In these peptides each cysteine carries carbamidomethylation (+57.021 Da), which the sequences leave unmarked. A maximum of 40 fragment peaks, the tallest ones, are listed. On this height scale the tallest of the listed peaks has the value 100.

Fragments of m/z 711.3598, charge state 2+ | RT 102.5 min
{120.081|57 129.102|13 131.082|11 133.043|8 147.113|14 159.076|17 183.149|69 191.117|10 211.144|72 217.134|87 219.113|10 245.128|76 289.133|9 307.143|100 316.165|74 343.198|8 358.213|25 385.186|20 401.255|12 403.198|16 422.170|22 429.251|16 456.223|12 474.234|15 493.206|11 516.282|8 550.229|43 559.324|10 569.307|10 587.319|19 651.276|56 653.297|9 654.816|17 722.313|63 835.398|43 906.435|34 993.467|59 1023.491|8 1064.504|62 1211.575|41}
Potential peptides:
1. LPFASALATGADCK (very high, 99%)
Share of listed intensity explained: 96% | Bond coverage: 13 of 13 | Observed mass: 1420.705 Da
Peak annotations:
307.143: y2+
217.134: internal-PF-CO
245.128: internal-PF
316.165: internal-PFA
211.144: b2+
183.149: a2+
722.313: y7+
1064.504: y11+
993.467: y10+
120.081: immonium F
651.276: y6+
550.229: y5+
835.398: y8+
1211.575: y12+
906.435: y9+
358.213: b3+
422.170: y3+
587.319: b6+
159.076: internal-AS
654.816: y13++
429.251: b4+
403.198: internal-PFAS
474.234: internal-PFASA
147.113: y1+
129.102: y1-H2O+
401.255: a4+
493.206: y4+
131.082: internal-AS-CO
191.117: internal-FA-CO
219.113: internal-FA
569.307: b6-H2O+
559.324: a6+
289.133: y2-H2O+
343.198: internal-ASAL
133.043: immonium C(cam)
516.282: b5+

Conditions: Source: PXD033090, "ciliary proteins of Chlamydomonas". Taxonomy: Chlamydomonas reinhardtii. Experimental condition: strain: 21gr (CC-1690, mt+); genotype: wild type; material: cilia. The proteins underwent trypsin digestion. Fragmentation was carried out by HCD, with Q Exactive HF as the instrument.